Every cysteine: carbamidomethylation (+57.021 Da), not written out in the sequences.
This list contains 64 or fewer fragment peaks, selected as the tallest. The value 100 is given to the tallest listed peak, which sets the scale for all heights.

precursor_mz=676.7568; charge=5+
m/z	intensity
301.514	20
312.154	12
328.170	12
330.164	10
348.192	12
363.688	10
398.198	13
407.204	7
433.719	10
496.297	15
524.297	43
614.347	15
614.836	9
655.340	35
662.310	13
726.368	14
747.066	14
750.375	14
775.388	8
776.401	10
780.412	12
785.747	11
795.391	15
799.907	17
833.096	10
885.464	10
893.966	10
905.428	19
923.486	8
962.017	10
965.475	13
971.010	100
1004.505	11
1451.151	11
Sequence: RAPAGAMASAAADLGKPGPEAYVPGHGRPSLPGPR
Reliability: toss-up, 60%
Precursor neutral mass: 3378.748 Da
Labelled peaks:
614.347: y12^2
893.966: y17^2
971.010: y19^2 +PG
747.066: y22^3 +LGK
885.464: y27^3
524.297: b6
655.340: b7 +M
328.170: b7^2
726.368: b8 +A
363.688: b8^2
407.204: b9^2 +S
962.017: y19-H2O^2
795.391: b9-H2O
398.198: b9-H2O^2
433.719: b10-H2O^2
496.297: a6

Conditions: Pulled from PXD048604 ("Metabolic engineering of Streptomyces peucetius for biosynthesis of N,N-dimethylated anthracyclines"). Sample species: Streptomyces peucetius subsp. caesius. The proteins were cleaved with trypsin. Instrument: Q Exactive HF (fragmentation by HCD).